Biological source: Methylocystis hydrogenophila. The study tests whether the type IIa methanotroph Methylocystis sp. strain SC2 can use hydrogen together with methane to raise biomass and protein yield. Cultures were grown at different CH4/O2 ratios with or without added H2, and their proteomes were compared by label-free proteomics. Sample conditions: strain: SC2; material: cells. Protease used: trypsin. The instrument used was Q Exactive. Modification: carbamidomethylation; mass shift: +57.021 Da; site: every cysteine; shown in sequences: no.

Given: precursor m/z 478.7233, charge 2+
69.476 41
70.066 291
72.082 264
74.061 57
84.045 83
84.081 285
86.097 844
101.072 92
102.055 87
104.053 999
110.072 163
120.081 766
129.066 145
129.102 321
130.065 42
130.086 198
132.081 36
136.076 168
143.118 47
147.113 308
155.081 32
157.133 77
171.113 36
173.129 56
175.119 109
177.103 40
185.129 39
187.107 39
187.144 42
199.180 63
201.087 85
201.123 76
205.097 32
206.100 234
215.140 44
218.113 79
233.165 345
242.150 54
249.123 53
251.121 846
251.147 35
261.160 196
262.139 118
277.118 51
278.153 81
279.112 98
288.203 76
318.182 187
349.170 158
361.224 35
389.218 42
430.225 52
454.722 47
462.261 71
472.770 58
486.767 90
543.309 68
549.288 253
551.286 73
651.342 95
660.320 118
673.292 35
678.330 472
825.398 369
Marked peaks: Imm-E-H2O (84.05) | Imm-K-NH3 (84.08) | Imm-L/I (86.10) | Imm-E (102.06) | Imm-M (104.05) | Imm-F (120.08) | y1-H2O (129.10) | y1-NH3 (130.09) | y1 (147.11) | int. SL-CO (173.13) | int. SL (201.12) | int. FE-CO (249.12) | a2 (251.12) | y2 (262.14) | int. FE (277.12) | y3 (349.17) | y5 (549.29) | y6-H2O (660.32) | y6 (678.33) | y7 (825.40)
Matches:
1. MFESLSDK, 0.99
Mods: none
Chemical formula: C41H65N9O15S
Intensity explained: 62%
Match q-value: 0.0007
Observed mass: 955.432 Da
Residues whose order the peaks leave open: S4-L5